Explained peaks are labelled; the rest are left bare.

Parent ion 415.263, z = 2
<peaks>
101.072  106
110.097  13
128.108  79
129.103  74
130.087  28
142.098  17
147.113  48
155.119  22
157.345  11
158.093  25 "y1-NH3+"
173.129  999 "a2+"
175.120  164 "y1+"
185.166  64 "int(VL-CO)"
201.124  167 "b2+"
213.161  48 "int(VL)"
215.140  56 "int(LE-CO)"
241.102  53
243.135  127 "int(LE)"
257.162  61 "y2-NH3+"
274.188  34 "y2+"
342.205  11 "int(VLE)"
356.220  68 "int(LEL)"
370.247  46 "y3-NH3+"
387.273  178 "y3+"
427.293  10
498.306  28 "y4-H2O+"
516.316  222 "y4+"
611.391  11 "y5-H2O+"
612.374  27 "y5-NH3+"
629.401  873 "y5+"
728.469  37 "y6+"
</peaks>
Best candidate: TVLELVR [99%]
PTMs: none
Chemical formula: C37H68N10O11
Theoretical neutral mass: 828.5069 Da
Matched intensity: 88%
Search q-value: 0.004
Source protein: Gas vesicle protein K (FJR39_01465, A0ACC7S0V1)
Precursor neutral mass: 828.511 Da
Specificity: one end was not made by the enzyme
Order taken from the database: none

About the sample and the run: Biological source: Dolichospermum flos-aquae 04-10. Recorded for this sample: material: purified gas vesicles; treatment: cross-linker DSSO. The digesting enzyme was trypsin. Spectra were recorded on Q Exactive HF using HCD fragmentation.